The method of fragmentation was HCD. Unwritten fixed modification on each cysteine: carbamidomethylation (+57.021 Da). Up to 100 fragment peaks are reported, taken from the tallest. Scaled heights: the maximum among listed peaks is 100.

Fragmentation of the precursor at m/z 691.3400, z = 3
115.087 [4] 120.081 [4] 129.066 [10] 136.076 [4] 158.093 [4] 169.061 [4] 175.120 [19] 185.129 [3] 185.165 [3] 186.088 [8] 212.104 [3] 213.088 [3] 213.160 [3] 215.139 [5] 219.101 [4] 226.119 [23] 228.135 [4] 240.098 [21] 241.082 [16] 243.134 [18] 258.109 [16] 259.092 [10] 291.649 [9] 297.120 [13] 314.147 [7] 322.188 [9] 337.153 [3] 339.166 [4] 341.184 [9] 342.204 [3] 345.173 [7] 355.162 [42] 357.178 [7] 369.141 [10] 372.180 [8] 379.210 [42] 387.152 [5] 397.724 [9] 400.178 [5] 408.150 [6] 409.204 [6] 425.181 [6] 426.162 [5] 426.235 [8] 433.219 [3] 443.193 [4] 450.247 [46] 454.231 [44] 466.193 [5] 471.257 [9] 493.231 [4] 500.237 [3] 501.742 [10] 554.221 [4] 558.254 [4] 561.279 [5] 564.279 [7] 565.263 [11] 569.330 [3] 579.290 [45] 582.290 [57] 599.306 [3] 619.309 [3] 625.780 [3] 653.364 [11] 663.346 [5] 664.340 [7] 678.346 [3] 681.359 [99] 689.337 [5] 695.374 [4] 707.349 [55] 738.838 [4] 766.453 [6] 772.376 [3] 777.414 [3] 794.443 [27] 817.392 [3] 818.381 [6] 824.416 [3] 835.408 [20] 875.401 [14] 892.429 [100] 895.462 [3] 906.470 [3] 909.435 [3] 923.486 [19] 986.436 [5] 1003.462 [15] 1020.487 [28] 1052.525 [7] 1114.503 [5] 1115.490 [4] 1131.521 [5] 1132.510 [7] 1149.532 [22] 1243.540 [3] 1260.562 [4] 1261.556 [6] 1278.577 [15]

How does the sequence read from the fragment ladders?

Precursor: m/z 691.3400; charge: 3+; neutral mass: 2070.998 Da.

y ladder from the C-terminus, baseline water + proton = 19.018:
y1 175.120: +156.102 = R
y2 322.188: +147.068 = F
y3 379.210: +57.022 = G
y4 450.247: +71.037 = A
y5 579.290: +129.043 = E
y6 707.349: +128.059 = Q
y7 835.408: +128.059 = Q
y8 892.429: +57.021 = G
y9 1020.487: +128.058 = Q
y10 1149.532: +129.045 = E
y11 1278.577: +129.045 = E
The gap from the last y ion to the whole peptide (MH+) is 793.43, which corresponds to a stretch that the mass alone does not identify

b-ion ladder, read starting at the N-terminus, from a single proton (1.007):
b2 226.119: +225.112 = a gap that may be P + Q (this step gives no order)
b3 355.162: +129.043 = E
b4 454.231: +99.069 = V
b5 582.290: +128.059 = Q
b6 681.359: +99.069 = V
b7 794.443: +113.084 = L/I
b8 923.486: +129.043 = E
b9 1052.525: +129.039 = E

What the steps support is {225.112}EVQVLEEQGQQEAGFR; they leave the rest open. Read L as L or I.

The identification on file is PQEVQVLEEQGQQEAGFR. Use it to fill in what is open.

The gap of 225.112 is PQ, calculated 225.111.
The whole peptide comes to 2070.997 Da, against 2070.998 measured.

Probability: 99%
Assignments: 120.081 imm(F), 129.066 int. AG, 158.093 y1-NH3+, 175.120 y1+, 185.165 int. VL-CO, 186.088 int. QG, 213.160 int. VL, 215.139 int. LE-CO, 226.119 b2+, 228.135 int. VQ, 240.098 int. QE-H2O, 241.082 int. EE-H2O, 243.134 int. LE, 258.109 int. QE, 259.092 int. EE, 314.147 int. QGQ, 322.188 y2+, 337.153 b3-H2O+, 339.166 int. QEV-H2O, 342.204 int. VLE, 345.173 y6-H2O++, 355.162 b3+, 357.178 int. QEV, 369.141 int. EEQ-H2O, 372.180 int. LEE, 379.210 y3+, 387.152 int. EEQ, 409.204 y7-H2O++, 426.235 a4+, 433.219 y4-NH3+, 443.193 int. EQGQ, 450.247 y4+, 454.231 b4+, 500.237 int. LEEQ, 501.742 y9-H2O++, 561.279 y5-H2O+, 564.279 b5-H2O+, 565.263 b5-NH3+, 579.290 y5+, 582.290 b5+, 653.364 a6+, 663.346 b6-H2O+, 681.359 b6+, 689.337 y6-H2O+, 707.349 y6+, 777.414 b7-NH3+, 794.443 b7+, 817.392 y7-H2O+, 818.381 y7-NH3+, 835.408 y7+, 875.401 y8-NH3+, 892.429 y8+, 923.486 b8+, 1003.462 y9-NH3+, 1020.487 y9+, 1052.525 b9+, 1131.521 y10-H2O+, 1132.510 y10-NH3+, 1149.532 y10+, 1260.562 y11-H2O+, 1261.556 y11-NH3+, 1278.577 y11+